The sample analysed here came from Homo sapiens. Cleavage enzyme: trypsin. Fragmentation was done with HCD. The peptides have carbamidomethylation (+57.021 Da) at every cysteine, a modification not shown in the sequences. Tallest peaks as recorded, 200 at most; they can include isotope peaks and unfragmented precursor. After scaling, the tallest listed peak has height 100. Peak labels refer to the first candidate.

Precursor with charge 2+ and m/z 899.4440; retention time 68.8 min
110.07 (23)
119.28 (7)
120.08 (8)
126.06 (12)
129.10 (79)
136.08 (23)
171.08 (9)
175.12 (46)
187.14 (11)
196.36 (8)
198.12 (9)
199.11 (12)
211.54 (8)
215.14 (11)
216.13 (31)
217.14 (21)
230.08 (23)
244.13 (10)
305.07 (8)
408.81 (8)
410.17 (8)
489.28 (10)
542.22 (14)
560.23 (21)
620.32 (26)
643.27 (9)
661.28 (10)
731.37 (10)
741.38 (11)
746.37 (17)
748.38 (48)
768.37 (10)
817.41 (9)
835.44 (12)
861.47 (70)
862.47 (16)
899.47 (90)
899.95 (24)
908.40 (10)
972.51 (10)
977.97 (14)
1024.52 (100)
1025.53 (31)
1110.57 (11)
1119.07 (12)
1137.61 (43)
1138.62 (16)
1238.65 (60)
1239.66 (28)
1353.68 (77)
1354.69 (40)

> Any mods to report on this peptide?
Yes, namely deamidation on N5.

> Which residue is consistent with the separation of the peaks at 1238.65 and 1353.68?
Observed difference: 115.03. Matching residue: asparagine (N) with deamidation. Residue mass: 115.03.

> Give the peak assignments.
175.12 is y1; 489.28 is y4; 620.32 is y5; 748.38 is y6; 861.47 is y7; 1024.52 is y8; 1137.61 is y9; 1238.65 is y10; 1353.68 is y11; 741.38 is y12++; 230.08 is b2; 560.23 is b5; 661.28 is b6; 542.22 is b5-H2O; 643.27 is b6-H2O; 187.14 is TL-CO internal; 198.12 is SK-H2O internal; 215.14 is TL internal; 216.13 is SK internal; 244.13 is KN[Deamidated] internal; 136.08 is immonium Y; 862.47 is y7 13C; 1025.53 is y8 13C; 1138.62 is y9 13C; 1239.66 is y10 13C; 1354.69 is y11 13C

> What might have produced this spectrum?
DNSKN[Deamidated]TLYLQMNSLR
Confidence in the match: secure, 99%
Also possible: none